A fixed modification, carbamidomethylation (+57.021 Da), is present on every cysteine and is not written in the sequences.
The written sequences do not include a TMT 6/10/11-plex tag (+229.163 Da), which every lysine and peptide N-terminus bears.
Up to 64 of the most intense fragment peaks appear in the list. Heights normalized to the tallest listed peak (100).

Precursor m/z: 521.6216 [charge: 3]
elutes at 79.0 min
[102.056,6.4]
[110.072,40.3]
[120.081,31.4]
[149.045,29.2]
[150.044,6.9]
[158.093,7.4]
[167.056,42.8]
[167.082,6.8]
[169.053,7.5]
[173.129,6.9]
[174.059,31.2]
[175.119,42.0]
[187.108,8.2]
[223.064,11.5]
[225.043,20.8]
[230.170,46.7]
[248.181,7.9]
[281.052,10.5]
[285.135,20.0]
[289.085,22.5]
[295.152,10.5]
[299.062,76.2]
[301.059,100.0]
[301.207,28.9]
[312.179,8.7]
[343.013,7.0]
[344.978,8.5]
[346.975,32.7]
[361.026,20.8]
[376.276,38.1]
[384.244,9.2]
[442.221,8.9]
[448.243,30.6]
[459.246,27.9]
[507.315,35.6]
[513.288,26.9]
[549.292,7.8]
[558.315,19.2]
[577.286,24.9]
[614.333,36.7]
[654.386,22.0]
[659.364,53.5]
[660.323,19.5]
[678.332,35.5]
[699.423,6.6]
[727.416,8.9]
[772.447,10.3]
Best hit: AM[Oxidation]ETLITVFHR [99%]
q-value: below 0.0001 | Protein match: Protein S100 (s100a10b, Q7ZVA4) | Position in protein: 8-18 | Neutral mass: 1561.843 Da | Order taken from the database: none
Interpreted peaks:
[102.056,6.4] <imm. E>
[110.072,40.3] <imm. H>
[120.081,31.4] <imm. F>
[149.045,29.2] <unassigned>
[150.044,6.9] <unassigned>
[158.093,7.4] <y1-NH3>
[167.056,42.8] <unassigned>
[167.082,6.8] <unassigned>
[169.053,7.5] <unassigned>
[173.129,6.9] <unassigned>
[174.059,31.2] <unassigned>
[175.119,42.0] <y1>
[187.108,8.2] <unassigned>
[223.064,11.5] <unassigned>
[225.043,20.8] <unassigned>
[230.170,46.7] <intact tag>
[248.181,7.9] <unassigned>
[281.052,10.5] <unassigned>
[285.135,20.0] <unassigned>
[289.085,22.5] <unassigned>
[295.152,10.5] <y2-NH3>
[299.062,76.2] <unassigned>
[301.059,100.0] <unassigned>
[301.207,28.9] <b1>
[312.179,8.7] <y2>
[343.013,7.0] <unassigned>
[344.978,8.5] <unassigned>
[346.975,32.7] <unassigned>
[361.026,20.8] <unassigned>
[376.276,38.1] <unassigned>
[384.244,9.2] <b2-CH4SO>
[442.221,8.9] <y3-NH3>
[448.243,30.6] <b2>
[459.246,27.9] <y3>
[507.315,35.6] <unassigned>
[513.288,26.9] <b3-CH4SO>
[549.292,7.8] <a3>
[558.315,19.2] <y4>
[577.286,24.9] <b3>
[614.333,36.7] <b4-CH4SO>
[654.386,22.0] <unassigned>
[659.364,53.5] <y5>
[660.323,19.5] <b4-H2O>
[678.332,35.5] <b4>
[699.423,6.6] <unassigned>
[727.416,8.9] <b5-CH4SO>
[772.447,10.3] <y6>

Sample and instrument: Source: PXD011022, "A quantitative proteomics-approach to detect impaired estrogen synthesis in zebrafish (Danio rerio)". Sample species: Danio rerio. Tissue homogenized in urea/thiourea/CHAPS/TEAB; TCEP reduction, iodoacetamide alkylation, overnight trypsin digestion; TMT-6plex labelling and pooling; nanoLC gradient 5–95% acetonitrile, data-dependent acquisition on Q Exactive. The peptides result from digestion with trypsin. Measurements were performed with Q Exactive as the instrument.